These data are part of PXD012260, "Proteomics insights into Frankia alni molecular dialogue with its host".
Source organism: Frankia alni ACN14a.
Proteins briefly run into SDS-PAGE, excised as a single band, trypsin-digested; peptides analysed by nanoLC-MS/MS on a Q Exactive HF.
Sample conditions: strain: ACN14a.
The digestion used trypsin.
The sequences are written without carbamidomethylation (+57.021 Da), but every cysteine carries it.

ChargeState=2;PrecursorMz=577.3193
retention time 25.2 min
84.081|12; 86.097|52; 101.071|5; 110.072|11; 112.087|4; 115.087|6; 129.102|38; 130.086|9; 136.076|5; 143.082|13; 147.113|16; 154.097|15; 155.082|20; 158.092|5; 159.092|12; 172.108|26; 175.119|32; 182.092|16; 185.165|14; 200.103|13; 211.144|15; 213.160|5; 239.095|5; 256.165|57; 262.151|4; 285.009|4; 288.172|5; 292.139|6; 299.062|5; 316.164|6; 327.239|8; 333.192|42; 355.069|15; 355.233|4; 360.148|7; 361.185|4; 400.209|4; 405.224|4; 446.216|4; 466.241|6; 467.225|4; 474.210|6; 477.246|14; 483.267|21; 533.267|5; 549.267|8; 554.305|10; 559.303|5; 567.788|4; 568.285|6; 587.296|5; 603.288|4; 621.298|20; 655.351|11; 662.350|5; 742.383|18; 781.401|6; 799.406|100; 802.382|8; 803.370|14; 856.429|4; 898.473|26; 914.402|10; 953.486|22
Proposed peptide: AALVGSTAPGGPR
Certainty: 0.99
Mods: none; Monoisotopic mass: 1152.6251 Da; Mass error: -0.9 ppm; Source protein: PD-(D/E)XK endonuclease-like domain-containing protein (FRAAL2865, Q0RLU5); Residues: 29-41; Measured neutral mass: 1152.624 Da; Residues whose order the peaks leave open: P9-P12
Fragment ions:
mz,ion
86.097,imm L/I
112.087,imm R-NH3
115.087,a(2)
143.082,b(2)
155.082,PG internal
158.092,y(1)-NH3
175.119,y(1)
185.165,LV-CO internal
213.160,LV internal
256.165,b(3)
327.239,a(4)
355.233,b(4)
400.209,y(9)^2
466.241,y(5)-NH3
483.267,y(5)
554.305,y(6)
655.351,y(7)
742.383,y(8)
781.401,y(9)-H2O
799.406,y(9)
898.473,y(10)
Probable co-eluting peptide: QAPGHLTDWK/2 at m/z 576.79, with y(1) 147.113, b(2) 200.103, y(2) 333.192, y(4) 549.267, y(5) 662.350, y(7) 856.429, y(8) 953.486